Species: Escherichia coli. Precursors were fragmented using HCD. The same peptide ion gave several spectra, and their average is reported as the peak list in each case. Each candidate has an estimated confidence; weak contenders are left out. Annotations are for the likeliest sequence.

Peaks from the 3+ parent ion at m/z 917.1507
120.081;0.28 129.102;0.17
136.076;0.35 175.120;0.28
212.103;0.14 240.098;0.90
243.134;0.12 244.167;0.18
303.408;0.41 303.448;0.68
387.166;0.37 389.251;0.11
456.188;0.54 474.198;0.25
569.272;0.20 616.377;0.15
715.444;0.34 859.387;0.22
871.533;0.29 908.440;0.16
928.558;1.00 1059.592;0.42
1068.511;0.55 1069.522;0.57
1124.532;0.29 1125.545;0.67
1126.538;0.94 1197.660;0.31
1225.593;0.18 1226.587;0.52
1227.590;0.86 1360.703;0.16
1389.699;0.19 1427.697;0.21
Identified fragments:
mz,ion
175.12,y1
389.25,y3
616.38,y5
715.44,y6
871.53,y8
928.56,y9
1059.59,y10
1389.70,y14
243.13,b2
1197.66,b11
1360.70,b12
1124.53,b22^2+
136.08,immonium Y
Candidates: {"IEVIRGPMSTLYGSDAMGGVVNIITR": "strong"}
Formula: C119H201N33O37S2
Theoretical neutral mass: 2748.4303 Da
Bond coverage: 11 of 25
Order not shown by the fragments: I1-E2, V3-L11, G13-A16, G19-V20, I24-T25